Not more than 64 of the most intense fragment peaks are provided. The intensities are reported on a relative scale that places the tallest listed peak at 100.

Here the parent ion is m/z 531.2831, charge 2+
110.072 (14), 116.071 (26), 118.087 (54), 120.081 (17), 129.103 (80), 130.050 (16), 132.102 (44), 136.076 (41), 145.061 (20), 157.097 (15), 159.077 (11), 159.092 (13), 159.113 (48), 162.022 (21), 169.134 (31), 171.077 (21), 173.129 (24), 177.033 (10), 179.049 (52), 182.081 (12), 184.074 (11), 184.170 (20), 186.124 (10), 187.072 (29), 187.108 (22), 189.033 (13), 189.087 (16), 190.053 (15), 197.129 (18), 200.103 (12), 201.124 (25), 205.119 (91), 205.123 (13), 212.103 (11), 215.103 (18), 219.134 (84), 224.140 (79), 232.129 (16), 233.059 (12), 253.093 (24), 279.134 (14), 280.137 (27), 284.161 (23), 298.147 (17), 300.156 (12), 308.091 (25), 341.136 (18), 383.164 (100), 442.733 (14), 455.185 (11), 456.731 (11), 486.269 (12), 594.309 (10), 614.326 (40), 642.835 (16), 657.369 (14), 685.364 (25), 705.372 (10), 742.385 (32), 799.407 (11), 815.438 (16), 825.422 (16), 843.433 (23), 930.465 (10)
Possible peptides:
  SRELQAGTSL | 99%
Calculated monoisotopic mass: 1060.5513 Da
Precursor mass error: +0.3 ppm
Explained intensity: 22%
Bond coverage: 6 of 9
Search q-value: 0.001
Organism: Mus musculus
Neutral mass: 1060.552 Da
Peak assignments:
132.10: y1
201.12: y2-H2O
219.13: y2
456.73: b9-H2O²⁺
486.27: b4
614.33: b5
657.37: a6
685.36: b6
742.39: b7
815.44: a8
825.42: b8-H2O
843.43: b8
930.47: b9

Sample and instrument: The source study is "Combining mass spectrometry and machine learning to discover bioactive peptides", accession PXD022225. The sample under study is from Mus musculus. Enzyme: none (no digestion step). The experiment used HCD for fragmentation.